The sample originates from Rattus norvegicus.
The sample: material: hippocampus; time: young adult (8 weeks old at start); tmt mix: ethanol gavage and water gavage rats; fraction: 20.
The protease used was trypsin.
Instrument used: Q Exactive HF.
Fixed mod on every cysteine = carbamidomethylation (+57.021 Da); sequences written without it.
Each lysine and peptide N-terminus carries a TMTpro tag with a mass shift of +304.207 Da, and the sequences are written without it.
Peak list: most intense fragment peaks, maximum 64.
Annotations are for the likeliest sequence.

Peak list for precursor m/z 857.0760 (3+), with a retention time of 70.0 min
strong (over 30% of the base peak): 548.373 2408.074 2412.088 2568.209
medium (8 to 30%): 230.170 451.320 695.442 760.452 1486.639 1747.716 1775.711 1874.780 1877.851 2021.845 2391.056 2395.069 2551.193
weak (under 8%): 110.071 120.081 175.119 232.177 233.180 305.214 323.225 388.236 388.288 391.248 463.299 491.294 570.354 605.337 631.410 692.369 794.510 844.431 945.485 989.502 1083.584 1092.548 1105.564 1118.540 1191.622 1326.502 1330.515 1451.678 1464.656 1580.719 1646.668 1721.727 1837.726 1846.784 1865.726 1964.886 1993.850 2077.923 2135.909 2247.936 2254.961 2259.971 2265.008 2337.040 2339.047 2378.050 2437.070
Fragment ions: 120.081 Imm-F; 305.214 intact tag; 451.320 y1; 463.299 a1; 491.294 b1; 548.373 y2; 605.337 b2; 692.369 b3; 695.442 y3; 794.510 y4; 989.502 b6; 1083.584 y6; 1118.540 b7; 1451.678 y10; 1486.639 b11; 1580.719 y11; 1646.668 b12; 1747.716 a13; 1775.711 b13; 1846.784 a14; 1874.780 b14; 1877.851 y14; 1964.886 y15; 1993.850 a15; 2021.845 b15
Sequence: WNSPAEEGSSDCEVFPK with a sodium ion in place of a proton (+21.982 Da) (unlocalised)
Match probability: 90%
Taxon: Rattus norvegicus